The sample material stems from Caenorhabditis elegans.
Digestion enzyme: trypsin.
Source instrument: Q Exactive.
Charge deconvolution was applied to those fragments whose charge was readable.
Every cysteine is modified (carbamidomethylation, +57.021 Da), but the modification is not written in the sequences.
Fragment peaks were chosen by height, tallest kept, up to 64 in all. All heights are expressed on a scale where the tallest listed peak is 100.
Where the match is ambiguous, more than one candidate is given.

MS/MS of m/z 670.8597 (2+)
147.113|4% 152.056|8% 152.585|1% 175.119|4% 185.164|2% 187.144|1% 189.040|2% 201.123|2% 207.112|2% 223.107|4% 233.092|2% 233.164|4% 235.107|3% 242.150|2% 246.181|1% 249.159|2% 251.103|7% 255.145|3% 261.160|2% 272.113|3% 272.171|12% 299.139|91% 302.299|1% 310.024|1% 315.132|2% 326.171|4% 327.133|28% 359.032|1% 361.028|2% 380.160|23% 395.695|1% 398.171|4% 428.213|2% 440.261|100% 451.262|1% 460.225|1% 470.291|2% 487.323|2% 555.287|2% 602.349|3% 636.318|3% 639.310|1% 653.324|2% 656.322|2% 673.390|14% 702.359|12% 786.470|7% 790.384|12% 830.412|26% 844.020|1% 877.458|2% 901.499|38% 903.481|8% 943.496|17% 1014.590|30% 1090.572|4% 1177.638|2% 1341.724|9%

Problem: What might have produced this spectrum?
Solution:
* YYLN[+0.9840]LADQLVK	99%

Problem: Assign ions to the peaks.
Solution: {"y1": 147.113, "internal-QL": 242.150, "y2": 246.181, "a2": 299.139, "internal-ADQ": 315.132, "b2": 327.133, "internal-LADQ": 428.213, "y4-17": 470.291, "y4": 487.323, "y5": 602.349, "y6": 673.390, "y7": 786.470, "y8": 901.499, "y9": 1014.590, "y10": 1177.638}

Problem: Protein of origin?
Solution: Pyruvate carboxylase 1 (pyc-1, O17732), residues 718 to 728.

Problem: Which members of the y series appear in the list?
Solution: y1, y2, y4, y5, y6, y7, y8, y9 and y10.